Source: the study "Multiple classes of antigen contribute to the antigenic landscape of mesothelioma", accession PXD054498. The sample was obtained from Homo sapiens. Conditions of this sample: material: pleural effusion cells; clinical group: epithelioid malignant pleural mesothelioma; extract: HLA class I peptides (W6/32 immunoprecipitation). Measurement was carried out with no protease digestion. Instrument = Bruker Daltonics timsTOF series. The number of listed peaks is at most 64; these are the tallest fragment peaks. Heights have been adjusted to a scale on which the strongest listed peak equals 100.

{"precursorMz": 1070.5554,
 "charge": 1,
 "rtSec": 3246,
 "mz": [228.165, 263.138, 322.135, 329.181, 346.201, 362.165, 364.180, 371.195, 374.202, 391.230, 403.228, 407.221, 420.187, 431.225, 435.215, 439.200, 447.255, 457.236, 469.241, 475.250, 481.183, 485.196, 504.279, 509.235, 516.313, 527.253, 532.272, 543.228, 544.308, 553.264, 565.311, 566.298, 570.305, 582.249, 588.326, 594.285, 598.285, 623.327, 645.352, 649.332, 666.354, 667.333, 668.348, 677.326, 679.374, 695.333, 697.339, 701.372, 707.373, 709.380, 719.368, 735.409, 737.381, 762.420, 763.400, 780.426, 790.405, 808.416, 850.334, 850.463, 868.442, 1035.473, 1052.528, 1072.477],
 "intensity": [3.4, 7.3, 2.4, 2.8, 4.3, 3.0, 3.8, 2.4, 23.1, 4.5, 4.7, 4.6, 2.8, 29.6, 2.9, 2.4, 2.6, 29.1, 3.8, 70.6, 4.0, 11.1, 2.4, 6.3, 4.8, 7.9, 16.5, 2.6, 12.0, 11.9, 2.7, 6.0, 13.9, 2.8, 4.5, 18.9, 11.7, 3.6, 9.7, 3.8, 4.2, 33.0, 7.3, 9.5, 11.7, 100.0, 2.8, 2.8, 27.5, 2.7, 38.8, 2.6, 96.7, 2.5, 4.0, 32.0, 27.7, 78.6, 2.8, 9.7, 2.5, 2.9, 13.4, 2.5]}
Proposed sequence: GYIPIYTPF - 0.99
Molecular formula: C55H75N9O13; Calculated mass: 1069.5484 Da; Backbone bonds with an ion: 6 of 8; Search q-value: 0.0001; Protein's organism: Homo sapiens
Identified fragments:
- 263.138: y2
- 362.165: internal-YTP
- 364.180: y3
- 374.202: internal-YIP
- 403.228: a4
- 431.225: b4
- 475.250: internal-PIYT
- 509.235: y4-H2O
- 516.313: a5
- 544.308: b5
- 679.374: a6
- 707.373: b6
- 719.368: y6-H2O
- 737.381: y6
- 780.426: a7
- 790.405: b7-H2O
- 808.416: b7
- 850.463: y7
- 1052.528: precursor-H2O